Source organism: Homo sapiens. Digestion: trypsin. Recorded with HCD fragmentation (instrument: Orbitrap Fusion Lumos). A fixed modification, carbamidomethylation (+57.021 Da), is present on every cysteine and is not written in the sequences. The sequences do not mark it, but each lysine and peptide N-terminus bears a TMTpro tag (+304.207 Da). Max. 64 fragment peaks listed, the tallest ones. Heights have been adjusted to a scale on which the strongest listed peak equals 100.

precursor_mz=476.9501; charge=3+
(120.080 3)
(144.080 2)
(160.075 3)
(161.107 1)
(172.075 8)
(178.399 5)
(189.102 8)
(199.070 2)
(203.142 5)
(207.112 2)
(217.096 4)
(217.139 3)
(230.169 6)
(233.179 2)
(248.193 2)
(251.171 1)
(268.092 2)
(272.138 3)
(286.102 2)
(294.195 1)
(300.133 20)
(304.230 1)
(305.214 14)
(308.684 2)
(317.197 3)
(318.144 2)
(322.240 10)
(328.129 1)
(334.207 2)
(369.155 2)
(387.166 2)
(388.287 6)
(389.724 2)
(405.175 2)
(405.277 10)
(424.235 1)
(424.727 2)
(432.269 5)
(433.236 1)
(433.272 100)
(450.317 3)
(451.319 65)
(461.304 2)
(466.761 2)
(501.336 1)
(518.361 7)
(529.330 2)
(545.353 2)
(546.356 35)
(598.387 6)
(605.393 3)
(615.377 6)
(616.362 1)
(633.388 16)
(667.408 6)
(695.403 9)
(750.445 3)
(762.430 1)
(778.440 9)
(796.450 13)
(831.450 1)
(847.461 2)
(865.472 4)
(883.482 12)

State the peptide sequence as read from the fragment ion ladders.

The 3+ precursor at m/z 476.9501 corresponds to a neutral mass of 1427.828 Da.

The y series is read from the C-terminus and starts from water plus a proton (19.018):
y1 451.319: +432.301 = K(+304.21)
y2 598.387: +147.068 = F
y3 667.408: +69.021 = S(-18.01)
y4 796.450: +129.042 = E
y5 883.482: +87.032 = S
How far from the last y ion to MH+? 545.35 = a gap that fits L/I + Q, after taking off the terminal +304.21 (order open)

b fragments, read from the N-terminus, starting with one proton (1.007):
b1 433.272: +432.265 = Q with the terminal +304.21
b2 546.356: +113.084 = L/I
b3 633.388: +87.032 = S
b4 762.430: +129.042 = E
b5 831.450: +69.020 = S(-18.01)
End of the b ladder to MH+ - H2O: 579.38 = a gap that fits F + K(+304.21) (order open)

Sequence matched: QLSES[Dehydrated]FK (theoretical mass 1427.827 Da). These steps cannot tell L from I.

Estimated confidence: 0.90
Fragment annotation: 120.080 imm. F | 189.102 int(S[Dehydrated]F-CO) | 199.070 int(ES[Dehydrated]) | 217.096 int(S[Dehydrated]F) | 268.092 int(SES[Dehydrated]-H2O) | 286.102 int(SES[Dehydrated]) | 305.214 whole tag | 334.207 y(3)^2+ | 389.724 y(4)-H2O^2+ | 405.277 a(1) | 433.236 y(5)-H2O^2+ | 433.272 b(1) | 451.319 y(1) | 518.361 a(2) | 529.330 b(2)-NH3 | 546.356 b(2) | 598.387 y(2) | 605.393 a(3) | 615.377 b(3)-H2O | 616.362 b(3)-NH3 | 633.388 b(3) | 667.408 y(3) | 762.430 b(4) | 778.440 y(4)-H2O | 796.450 y(4) | 831.450 b(5) | 865.472 y(5)-H2O | 883.482 y(5)